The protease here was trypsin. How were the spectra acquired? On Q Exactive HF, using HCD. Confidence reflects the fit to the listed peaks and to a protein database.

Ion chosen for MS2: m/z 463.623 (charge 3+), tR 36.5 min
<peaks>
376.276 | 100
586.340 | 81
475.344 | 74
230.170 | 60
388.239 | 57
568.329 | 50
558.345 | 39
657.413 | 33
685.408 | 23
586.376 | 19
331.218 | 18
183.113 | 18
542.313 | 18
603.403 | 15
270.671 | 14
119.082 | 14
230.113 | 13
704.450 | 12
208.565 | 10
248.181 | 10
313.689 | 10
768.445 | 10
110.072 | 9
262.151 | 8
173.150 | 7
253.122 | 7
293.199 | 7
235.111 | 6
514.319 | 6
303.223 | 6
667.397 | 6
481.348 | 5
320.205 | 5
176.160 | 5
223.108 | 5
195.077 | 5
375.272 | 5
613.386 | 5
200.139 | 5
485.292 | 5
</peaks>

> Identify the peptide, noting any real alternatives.
[+229.1629]-TGPTVTQVK[+229.1629] (confidence 0.99)

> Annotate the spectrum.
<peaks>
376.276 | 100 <y1>
586.340 | 81 <b4>
475.344 | 74 <y2>
230.170 | 60 <cleaved tag>
388.239 | 57 <b2>
568.329 | 50 <b4-18>
558.345 | 39 <a4>
657.413 | 33 <a5>
685.408 | 23 <b5>
586.376 | 19 <y3-17>
331.218 | 18 <b1>
183.113 | 18 <?>
542.313 | 18 <?>
603.403 | 15 <y3>
270.671 | 14 <?>
119.082 | 14 <?>
230.113 | 13 <int(TQ)>
704.450 | 12 <y4>
208.565 | 10 <?>
248.181 | 10 <?>
313.689 | 10 <?>
768.445 | 10 <b6-18>
110.072 | 9 <?>
262.151 | 8 <?>
173.150 | 7 <?>
253.122 | 7 <?>
293.199 | 7 <?>
235.111 | 6 <?>
514.319 | 6 <?>
303.223 | 6 <a1>
667.397 | 6 <b5-18>
481.348 | 5 <?>
320.205 | 5 <?>
176.160 | 5 <?>
223.108 | 5 <?>
195.077 | 5 <?>
375.272 | 5 <?>
613.386 | 5 <?>
200.139 | 5 <?>
485.292 | 5 <b3>
</peaks>

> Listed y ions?
y1, y2, y3 and y4.

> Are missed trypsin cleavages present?
The peptide contains none.